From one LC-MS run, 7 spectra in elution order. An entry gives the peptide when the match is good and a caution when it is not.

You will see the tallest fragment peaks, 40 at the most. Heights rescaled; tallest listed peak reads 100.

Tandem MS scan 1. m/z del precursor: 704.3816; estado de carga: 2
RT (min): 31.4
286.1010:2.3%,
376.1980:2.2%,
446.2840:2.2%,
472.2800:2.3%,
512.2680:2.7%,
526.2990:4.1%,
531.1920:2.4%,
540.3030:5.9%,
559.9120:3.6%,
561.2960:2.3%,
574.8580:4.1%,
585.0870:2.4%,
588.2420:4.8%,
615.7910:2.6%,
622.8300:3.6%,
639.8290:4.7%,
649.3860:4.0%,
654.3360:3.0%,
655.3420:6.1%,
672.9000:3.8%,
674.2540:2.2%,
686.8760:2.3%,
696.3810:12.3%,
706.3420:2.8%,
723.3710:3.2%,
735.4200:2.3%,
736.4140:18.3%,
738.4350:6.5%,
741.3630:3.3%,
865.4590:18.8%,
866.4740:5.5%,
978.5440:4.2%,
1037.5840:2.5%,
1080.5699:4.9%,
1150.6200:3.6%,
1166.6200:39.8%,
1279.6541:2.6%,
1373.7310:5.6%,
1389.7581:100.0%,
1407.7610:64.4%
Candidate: QISTLESVSTSKK
P(correct): 0.99
Also possible: none
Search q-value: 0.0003
From protein: E3 UFM1-protein ligase 1 (UFL1, O94874)
Neutral mass: 1406.749 Da
Residues whose order the peaks leave open: Q1-I2, V8-K13
Interpreted peaks: 649.3860 y6, 736.4140 y7, 865.4590 y8, 978.5440 y9, 540.3030 y10(2+), 1166.6200 y11, 1407.7610 precursor

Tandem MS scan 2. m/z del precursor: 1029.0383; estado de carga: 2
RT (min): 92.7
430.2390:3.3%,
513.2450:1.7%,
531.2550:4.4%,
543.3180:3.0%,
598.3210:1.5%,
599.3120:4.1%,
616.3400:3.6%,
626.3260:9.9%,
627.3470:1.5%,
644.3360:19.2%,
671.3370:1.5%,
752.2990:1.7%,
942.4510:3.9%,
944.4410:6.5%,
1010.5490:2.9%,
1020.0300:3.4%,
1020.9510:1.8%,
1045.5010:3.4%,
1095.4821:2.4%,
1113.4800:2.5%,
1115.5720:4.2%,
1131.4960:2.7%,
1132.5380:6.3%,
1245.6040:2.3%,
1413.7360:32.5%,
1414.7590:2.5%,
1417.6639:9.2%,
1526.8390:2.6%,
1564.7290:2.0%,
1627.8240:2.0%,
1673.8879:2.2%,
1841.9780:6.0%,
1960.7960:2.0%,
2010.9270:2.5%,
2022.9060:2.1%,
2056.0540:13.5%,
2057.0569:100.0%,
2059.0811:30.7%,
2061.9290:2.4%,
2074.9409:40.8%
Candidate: GGTPAFLPSSLSPQSSLPASR
P(correct): 0.90
Also possible: none
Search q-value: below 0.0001
From protein: PDZ and LIM domain protein 2 (PDLIM2, Q96JY6)
Neutral mass: 2056.062 Da
Residues whose order the peaks leave open: G1-T3, P4-A5, P8-S12, P13-S16, P18-R21
Interpreted peaks: 430.2390 y4, 543.3180 y5, 1413.7360 y14, 1526.8390 y15, 1673.8879 y16, 1841.9780 y18, 531.2550 b6, 644.3360 b7, 1115.5720 b12, 1627.8240 b17, 513.2450 b6-H2O, 626.3260 b7-H2O, 1010.5490 b11-H2O, 616.3400 a7, 1020.0300 precursor-H2O(2+), 2057.0569 precursor

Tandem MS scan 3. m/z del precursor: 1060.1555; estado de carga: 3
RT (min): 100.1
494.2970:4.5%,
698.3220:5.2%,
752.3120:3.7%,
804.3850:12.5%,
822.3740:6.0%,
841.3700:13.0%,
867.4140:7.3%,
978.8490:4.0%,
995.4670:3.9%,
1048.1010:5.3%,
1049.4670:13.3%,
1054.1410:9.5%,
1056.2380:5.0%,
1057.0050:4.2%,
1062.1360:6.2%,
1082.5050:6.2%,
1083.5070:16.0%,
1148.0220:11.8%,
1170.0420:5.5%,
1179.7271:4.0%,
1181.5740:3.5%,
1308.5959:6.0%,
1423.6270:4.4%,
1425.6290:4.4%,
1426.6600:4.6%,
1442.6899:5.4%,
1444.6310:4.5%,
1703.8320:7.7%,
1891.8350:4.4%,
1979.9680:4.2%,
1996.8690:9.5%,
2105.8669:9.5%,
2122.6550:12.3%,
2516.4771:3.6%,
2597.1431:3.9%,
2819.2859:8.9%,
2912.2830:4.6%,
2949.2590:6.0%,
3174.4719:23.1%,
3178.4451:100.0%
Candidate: TLGYQYDPEQLDLAENM[Oxidation]VSQNDGSFISK
P(correct): 0.90
Also possible: none
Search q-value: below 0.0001
From protein: Nectin-1 (NECTIN1, Q15223)
Neutral mass: 3177.445 Da
Residues whose order the peaks leave open: T1-D7, P8-L11, L13-M17, N21-S24, F25-K28
Interpreted peaks: 494.2970 y4, 867.4140 y8, 995.4670 y9, 1082.5050 y10, 1181.5740 y11, 841.3700 b7, 1308.5959 b11, 1423.6270 b12, 1425.6290 y13-NH3, 1049.4670 b9-H2O, 1054.1410 precursor-H2O(3+), 3178.4451 precursor

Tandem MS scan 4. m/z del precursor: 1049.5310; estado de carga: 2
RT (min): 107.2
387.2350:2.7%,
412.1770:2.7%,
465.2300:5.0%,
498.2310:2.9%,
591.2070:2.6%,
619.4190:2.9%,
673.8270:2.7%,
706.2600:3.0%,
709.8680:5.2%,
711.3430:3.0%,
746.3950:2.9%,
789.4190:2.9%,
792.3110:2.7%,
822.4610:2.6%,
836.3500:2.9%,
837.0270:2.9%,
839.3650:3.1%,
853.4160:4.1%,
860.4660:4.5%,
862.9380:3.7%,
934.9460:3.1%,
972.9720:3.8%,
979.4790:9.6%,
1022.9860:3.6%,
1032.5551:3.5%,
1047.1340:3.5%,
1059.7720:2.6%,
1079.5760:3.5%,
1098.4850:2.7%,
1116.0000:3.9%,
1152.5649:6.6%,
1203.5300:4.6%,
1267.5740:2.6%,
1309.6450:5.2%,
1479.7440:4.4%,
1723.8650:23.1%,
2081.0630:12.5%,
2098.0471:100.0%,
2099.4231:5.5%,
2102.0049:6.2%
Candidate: FINPFGLASATPATSTSM[Oxidation]IR
P(correct): 0.90
Also possible: none
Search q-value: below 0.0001
From protein: Dihydropyrimidine dehydrogenase [NADP(+)] (DPYD, Q12882)
Neutral mass: 2097.047 Da
Residues whose order the peaks leave open: F1-N3, P4-F5, G6-L7, S9-T11, P12-R20
Interpreted peaks: 979.4790 y9, 1309.6450 y13, 1479.7440 y15, 1723.8650 y17, 789.4190 b7, 860.4660 b8, 853.4160 y17-H2O(2+), 2098.0471 precursor

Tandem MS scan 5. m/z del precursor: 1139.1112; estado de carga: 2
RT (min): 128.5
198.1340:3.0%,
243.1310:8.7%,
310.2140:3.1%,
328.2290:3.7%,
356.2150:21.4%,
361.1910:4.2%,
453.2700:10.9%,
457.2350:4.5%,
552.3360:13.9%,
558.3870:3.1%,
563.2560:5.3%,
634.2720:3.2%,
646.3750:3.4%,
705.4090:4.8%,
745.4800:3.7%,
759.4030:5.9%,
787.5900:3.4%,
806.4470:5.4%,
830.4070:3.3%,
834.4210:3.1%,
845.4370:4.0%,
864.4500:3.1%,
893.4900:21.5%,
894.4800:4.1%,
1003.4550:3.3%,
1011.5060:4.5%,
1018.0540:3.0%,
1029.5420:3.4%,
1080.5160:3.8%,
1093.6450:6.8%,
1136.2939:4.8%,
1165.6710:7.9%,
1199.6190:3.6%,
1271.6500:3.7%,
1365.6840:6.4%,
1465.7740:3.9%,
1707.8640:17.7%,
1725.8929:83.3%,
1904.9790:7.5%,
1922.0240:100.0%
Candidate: [Acetyl]-SLLPVPYTEAASLSTGSTVTIK
P(correct): 0.90
Also possible: none
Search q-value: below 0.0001
From protein: Galectin-10 (CLC, Q05315)
Neutral mass: 2276.208 Da
Residues whose order the peaks leave open: S1-L2, P6-Y7, T8-S12, G16-K22
Interpreted peaks: 705.4090 y7, 806.4470 y8, 893.4900 y9, 1465.7740 y15, 1725.8929 y17, 1922.0240 y19, 1018.0540 y20(2+), 243.1310 b2, 356.2150 b3, 453.2700 b4, 552.3360 b5, 1271.6500 b12, 1707.8640 y17-H2O, 1904.9790 y19-NH3, 328.2290 a3, 310.2140 int. LPV

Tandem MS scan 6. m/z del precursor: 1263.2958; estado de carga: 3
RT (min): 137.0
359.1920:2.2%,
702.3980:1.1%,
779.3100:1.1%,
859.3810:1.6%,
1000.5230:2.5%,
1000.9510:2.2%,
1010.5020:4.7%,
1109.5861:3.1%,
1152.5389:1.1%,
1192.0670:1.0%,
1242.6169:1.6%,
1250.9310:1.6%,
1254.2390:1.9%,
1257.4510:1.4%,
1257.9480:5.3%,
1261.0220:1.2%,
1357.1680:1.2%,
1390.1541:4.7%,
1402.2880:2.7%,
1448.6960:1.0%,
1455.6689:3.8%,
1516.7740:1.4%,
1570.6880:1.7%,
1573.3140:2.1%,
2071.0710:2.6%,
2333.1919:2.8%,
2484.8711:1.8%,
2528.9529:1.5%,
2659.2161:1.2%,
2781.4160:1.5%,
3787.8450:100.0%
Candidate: LVLNRNPVNYFAEVEQIAFDPSNM[Oxidation]PPGIEASPDK
P(correct): 0.60
Also possible: something unlisted [0.40]
Neutral mass: 3786.866 Da
Interpreted peaks: 359.1920 y3, 1010.5020 y10, 1455.6689 y14, 1570.6880 y15, 859.3810 y16(2+), 1000.5230 b17(2+), 2071.0710 b18, 1109.5861 b19(2+), 2333.1919 b20, 3787.8450 precursor

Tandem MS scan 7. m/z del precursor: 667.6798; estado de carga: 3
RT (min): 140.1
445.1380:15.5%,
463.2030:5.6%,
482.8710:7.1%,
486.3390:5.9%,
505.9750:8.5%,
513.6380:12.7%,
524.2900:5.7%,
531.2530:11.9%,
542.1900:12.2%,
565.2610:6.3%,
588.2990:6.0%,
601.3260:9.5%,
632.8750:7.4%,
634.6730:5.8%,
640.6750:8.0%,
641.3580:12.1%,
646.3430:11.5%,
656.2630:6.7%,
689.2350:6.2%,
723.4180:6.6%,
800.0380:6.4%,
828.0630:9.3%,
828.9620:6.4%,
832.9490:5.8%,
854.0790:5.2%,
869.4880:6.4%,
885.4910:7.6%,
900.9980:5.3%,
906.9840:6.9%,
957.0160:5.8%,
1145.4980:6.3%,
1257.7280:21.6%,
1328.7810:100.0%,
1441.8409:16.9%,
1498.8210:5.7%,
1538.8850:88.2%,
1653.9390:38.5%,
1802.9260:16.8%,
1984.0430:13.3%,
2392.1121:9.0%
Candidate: EAM[Oxidation]DPIAELLSQLSGVRR
P(correct): 0.90
Also possible: none
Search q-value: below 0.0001
From protein: E3 ubiquitin-protein ligase KCMF1 (KCMF1, Q9P0J7)
Neutral mass: 2000.018 Da
Residues whose order the peaks leave open: E1-A2, E8-R18
Interpreted peaks: 1257.7280 y11, 1328.7810 y12, 1441.8409 y13, 1538.8850 y14, 1653.9390 y15, 900.9980 y16(2+), 885.4910 y8-NH3, 445.1380 b4-H2O, 542.1900 b5-H2O

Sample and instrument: The analysed material came from Homo sapiens. Digestion: trypsin. Mass spectrometer: timsTOF Pro 2.